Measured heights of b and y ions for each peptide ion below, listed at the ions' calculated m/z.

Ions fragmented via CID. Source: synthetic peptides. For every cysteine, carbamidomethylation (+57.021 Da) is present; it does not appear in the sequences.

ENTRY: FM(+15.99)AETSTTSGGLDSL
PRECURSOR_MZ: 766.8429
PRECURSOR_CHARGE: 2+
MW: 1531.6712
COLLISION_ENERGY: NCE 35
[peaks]
219.13 2 <y(2)>
295.11 4 <b(2)>
334.16 7 <y(3)>
366.15 6 <b(3)>
447.24 3 <y(4)>
495.19 23 <b(4)>
504.27 7 <y(5)>
561.29 24 <y(6)>
596.24 20 <b(5)>
648.32 50 <y(7)>
683.27 26 <b(6)>
749.37 100 <y(8)>
784.32 13 <b(7)>
850.42 32 <y(9)>
885.37 29 <b(8)>
937.45 27 <y(10)>
972.40 23 <b(9)>
1029.42 8 <b(10)>
1038.49 36 <y(11)>
1086.44 7 <b(11)>
1167.54 7 <y(12)>
1199.52 25 <b(12)>
1238.57 2 <y(13)>
1314.55 16 <b(13)>
1385.61 1 <y(14)>
1401.58 1 <b(14)>

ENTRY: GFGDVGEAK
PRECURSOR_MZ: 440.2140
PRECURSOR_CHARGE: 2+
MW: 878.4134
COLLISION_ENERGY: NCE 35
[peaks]
147.11 1 <y(1)>
205.10 29 <b(2)>
218.15 4 <y(2)>
252.14 1 <y(5)²⁺>
262.12 4 <b(3)>
338.17 1 <y(7)²⁺>
347.19 2 <y(3)>
377.15 7 <b(4)>
404.21 16 <y(4)>
411.70 3 <y(8)²⁺>
476.21 11 <b(5)>
503.28 10 <y(5)>
533.24 1 <b(6)>
618.31 6 <y(6)>
662.28 4 <b(7)>
675.33 100 <y(7)>
733.32 1 <b(8)>
822.40 1 <y(8)>

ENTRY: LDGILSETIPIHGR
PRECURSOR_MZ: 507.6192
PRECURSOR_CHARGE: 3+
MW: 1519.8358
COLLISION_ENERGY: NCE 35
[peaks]
175.12 1 <y(1)>
185.10 1 <y(3)²⁺>
229.12 9 <b(2)>
232.14 1 <y(2)>
241.65 1 <y(4)²⁺>
286.14 5 <b(3)>
290.17 9 <y(5)²⁺>
346.71 2 <y(6)²⁺>
369.20 3 <y(3)>
397.24 3 <y(7)²⁺>
399.22 9 <b(4)>
461.76 3 <y(8)²⁺>
482.28 2 <y(4)>
512.31 1 <b(5)>
561.82 100 <y(10)²⁺>
579.34 28 <y(5)>
599.34 1 <b(6)>
618.36 3 <y(11)²⁺>
646.87 66 <y(12)²⁺>
673.87 1 <b(13)²⁺>
692.42 1 <y(6)>
704.38 18 <y(13)²⁺>
728.38 1 <b(7)>
793.47 2 <y(7)>
829.43 2 <b(8)>
922.51 1 <y(8)>
942.51 1 <b(9)>
1009.54 1 <y(9)>
1039.57 1 <b(10)>

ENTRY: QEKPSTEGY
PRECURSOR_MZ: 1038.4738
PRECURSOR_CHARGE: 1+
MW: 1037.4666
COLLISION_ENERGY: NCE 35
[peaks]
368.15 5 <y(3)>
386.20 1 <b(3)>
469.19 1 <y(4)>
483.26 1 <b(4)>
556.22 1 <y(5)>
570.29 1 <b(5)>
653.28 100 <y(6)>
671.34 2 <b(6)>
781.37 39 <y(7)>
800.38 15 <b(7)>
857.40 7 <b(8)>
910.42 2 <y(8)>